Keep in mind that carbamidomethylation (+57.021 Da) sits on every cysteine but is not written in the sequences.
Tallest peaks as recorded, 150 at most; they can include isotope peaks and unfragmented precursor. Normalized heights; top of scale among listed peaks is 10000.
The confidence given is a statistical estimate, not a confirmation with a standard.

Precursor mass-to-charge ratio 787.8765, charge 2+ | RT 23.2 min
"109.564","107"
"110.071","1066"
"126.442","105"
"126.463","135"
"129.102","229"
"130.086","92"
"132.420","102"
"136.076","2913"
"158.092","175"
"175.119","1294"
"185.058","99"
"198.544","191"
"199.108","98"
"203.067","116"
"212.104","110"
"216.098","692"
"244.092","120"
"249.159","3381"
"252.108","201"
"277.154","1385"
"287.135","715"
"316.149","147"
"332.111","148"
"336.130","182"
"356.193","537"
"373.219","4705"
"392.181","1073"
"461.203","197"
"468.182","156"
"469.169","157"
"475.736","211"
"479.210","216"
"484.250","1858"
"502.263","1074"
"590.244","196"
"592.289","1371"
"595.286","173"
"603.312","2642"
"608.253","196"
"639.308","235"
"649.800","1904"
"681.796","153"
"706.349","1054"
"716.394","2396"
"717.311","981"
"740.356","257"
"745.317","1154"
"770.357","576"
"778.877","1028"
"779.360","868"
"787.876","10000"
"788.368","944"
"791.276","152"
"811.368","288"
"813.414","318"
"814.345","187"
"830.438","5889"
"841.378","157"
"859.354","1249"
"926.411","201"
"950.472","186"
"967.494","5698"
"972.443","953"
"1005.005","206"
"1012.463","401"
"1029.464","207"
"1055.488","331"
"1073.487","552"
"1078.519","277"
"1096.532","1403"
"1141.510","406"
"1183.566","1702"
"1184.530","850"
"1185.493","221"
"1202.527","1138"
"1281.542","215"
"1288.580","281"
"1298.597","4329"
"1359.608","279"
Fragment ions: Imm-H (110.071) | Imm-Y (136.076) | y1-NH3 (158.092) | y1 (175.119) | int PT (199.108) | int N[+0.9840]S (203.067) | a2 (249.159) | int HN (252.108) | b2 (277.154) | int LN[+0.9840]S (316.149) | y3-NH3 (356.193) | y3 (373.219) | b3 (392.181) | b4-H2O (461.203) | int SEHN (468.182) | int N[+0.9840]SEH (469.169) | y8-NH3^2 (475.736) | b4 (479.210) | y8^2 (484.250) | y4 (502.263) | b5-H2O (590.244) | y10^2 (592.289) | y5 (603.312) | b5 (608.253) | y11^2 (649.800) | y12^2 (706.349) | y6 (716.394) | b6 (745.317) | precursor-H2O^2 (778.877) | precursor-NH3^2 (779.360) | precursor^2 (787.876) | y7-NH3 (813.414) | y7 (830.438) | b7 (859.354) | y8-NH3 (950.472) | y8 (967.494) | b8 (972.443) | b9-H2O (1055.488) | b9 (1073.487) | y9-H2O (1078.519) | y9 (1096.532) | y10 (1183.566) | b10-H2O (1184.530) | b10-NH3 (1185.493) | b10 (1202.527) | y11 (1298.597)
Possible peptides:
1) YLN[+0.9840]SEHNLTEPTR, probability 99%
Mods: deamidation on N3
Molecular formula: C67H103N19O25
Calculated monoisotopic mass: 1573.7373 Da
Error: +0.8 ppm
Explained intensity: 88%
Bonds covered: 11 of 12
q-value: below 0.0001
Taxon: Sordaria macrospora
Neutral mass: 1573.738 Da

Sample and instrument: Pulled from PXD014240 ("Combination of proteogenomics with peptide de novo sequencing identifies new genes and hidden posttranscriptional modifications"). The sample was obtained from Sordaria macrospora. Conditions of this sample: strain: R19027 (wild type); genotype: wild type; genome: PRJNA391581; material: mycelium; time: 7 days; medium: BMM liquid medium; method: trypsin digestion, pH 8. The protease used was trypsin.